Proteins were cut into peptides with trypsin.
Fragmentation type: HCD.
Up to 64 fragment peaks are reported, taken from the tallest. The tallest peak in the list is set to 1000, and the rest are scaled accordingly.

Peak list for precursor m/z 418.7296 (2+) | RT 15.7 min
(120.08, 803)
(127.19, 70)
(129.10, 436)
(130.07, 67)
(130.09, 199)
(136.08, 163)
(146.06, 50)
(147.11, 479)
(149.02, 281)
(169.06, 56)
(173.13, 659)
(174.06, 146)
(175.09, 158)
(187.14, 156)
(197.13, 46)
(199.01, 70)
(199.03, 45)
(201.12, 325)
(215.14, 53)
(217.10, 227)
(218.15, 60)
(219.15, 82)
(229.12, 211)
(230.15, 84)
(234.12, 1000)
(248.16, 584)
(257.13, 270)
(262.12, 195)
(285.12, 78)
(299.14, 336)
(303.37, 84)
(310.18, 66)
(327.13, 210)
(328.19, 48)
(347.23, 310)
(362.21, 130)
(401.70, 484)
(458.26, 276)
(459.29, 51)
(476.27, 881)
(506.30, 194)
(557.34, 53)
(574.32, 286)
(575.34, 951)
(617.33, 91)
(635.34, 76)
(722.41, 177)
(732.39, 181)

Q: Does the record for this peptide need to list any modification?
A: No, nothing to report.

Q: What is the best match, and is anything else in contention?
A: NFVEVTK
How sure: high

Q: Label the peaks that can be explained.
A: imm F at 120.08 | y1-H2O at 129.10 | y1-NH3 at 130.09 | y1 at 147.11 | VT-CO internal at 173.13 | VT internal at 201.12 | VE internal at 229.12 | y2-H2O at 230.15 | a2 at 234.12 | y2 at 248.16 | b2 at 262.12 | y3 at 347.23 | y4-H2O at 458.26 | y4 at 476.27 | y5 at 575.34 | y6 at 722.41

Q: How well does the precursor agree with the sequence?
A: Computed m/z 418.7293, giving +0.8 ppm error.

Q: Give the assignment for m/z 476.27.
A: Peak at m/z 476.27, assigned y4: the last 4 residues (EVTK), charge 1+.

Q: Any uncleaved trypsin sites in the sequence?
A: No.

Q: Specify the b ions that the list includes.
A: b2.